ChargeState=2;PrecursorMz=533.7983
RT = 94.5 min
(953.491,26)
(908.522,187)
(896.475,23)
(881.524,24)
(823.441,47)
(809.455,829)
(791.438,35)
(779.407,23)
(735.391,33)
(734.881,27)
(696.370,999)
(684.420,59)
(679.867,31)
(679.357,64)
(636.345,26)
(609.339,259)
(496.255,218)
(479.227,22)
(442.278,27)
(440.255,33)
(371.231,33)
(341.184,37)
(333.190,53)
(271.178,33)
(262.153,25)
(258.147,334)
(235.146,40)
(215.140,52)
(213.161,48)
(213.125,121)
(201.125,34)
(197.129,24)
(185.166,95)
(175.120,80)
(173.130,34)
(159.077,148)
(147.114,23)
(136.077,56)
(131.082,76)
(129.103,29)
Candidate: SAVLSLYASR
Confidence: confident
Not ruled out: nothing close
Elemental formula: C47H79N13O15
Monoisotopic mass: 1065.5819 Da
Precursor error: +0.2 ppm
Bonds covered: 8 of 9
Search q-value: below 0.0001
Source protein: CUB-like domain-containing protein (C32H11.4, Q9XUH7)
Residues: 269-278
Neutral mass: 1065.582 Da
Residues the ladder does not order: S1-A2
Peak assignments: y6 at 696.370; y7 at 809.455; b3 at 258.147; y5 at 609.339; y4 at 496.255; y8 at 908.522; b2 at 159.077; internal VL-28 at 185.166; y1 at 175.120; a2 at 131.082; imm(Y) at 136.077; y3 at 333.190; internal VL at 213.161; y7-18 at 791.438; internal LS-28 at 173.130; internal LS at 201.125; b4 at 371.231; b5-18 at 440.255; y2 at 262.153; y4-17 at 479.227

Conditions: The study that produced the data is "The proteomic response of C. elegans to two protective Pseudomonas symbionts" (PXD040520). This one is from Caenorhabditis elegans. Conditions of this sample: material: whole body; genotype: wild type; treatment: Pseudomonas lurida MYb11; time: 12 h post L4 (young adult); medium: peptone-free medium plates. The peptides come from proteins digested with trypsin. How were the spectra acquired? On Orbitrap Fusion Lumos, using HCD.